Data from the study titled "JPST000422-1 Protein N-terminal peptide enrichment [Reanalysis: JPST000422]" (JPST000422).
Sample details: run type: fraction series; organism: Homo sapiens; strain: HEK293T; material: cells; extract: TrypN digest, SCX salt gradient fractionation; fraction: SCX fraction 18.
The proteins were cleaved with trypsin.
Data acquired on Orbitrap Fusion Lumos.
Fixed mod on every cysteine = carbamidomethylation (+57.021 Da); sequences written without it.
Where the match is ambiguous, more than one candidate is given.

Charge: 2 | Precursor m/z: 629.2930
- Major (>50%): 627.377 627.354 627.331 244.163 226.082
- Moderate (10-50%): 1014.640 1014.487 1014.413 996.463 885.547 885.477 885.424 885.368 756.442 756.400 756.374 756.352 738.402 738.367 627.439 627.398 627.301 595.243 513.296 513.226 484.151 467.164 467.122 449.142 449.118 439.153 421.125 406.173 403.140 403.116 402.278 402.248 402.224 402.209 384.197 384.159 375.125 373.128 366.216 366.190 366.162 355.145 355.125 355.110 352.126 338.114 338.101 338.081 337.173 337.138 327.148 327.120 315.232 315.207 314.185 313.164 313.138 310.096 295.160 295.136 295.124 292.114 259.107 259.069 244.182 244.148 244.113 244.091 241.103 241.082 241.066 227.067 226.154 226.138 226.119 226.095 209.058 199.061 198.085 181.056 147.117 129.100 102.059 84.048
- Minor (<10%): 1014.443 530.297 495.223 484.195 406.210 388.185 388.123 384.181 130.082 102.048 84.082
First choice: ENEEEPQSAPK (confident)
Modified residues: none
Formula: C51H80N14O23
Precursor mass error: +15.4 ppm
Cleavages seen: 9 of 10
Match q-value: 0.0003
Neutral mass: 1256.571 Da
Marked peaks: 147.12 (y1 +K); 244.16 (y2 +P); 315.21 (y3 +A); 402.22 (y4 +S); 530.30 (y5 +Q); 627.35 (y6 +P); 314.19 (y6(2+)); 756.40 (y7 +E); 885.42 (y8 +E); 1014.49 (y9 +E); 244.09 (b2 +EN); 373.13 (b3 +E); 1014.41 (b9); 130.08 (y1-17); 226.15 (y2-18); 738.37 (y7-18); 996.46 (y9-18); 226.08 (b2-18); 227.07 (b2-17); 355.13 (b3-18); 484.15 (b4-18); 102.06 (a1); 384.20 (int. PQSA); 84.05 (imm. E-18); 84.08 (imm. K-17)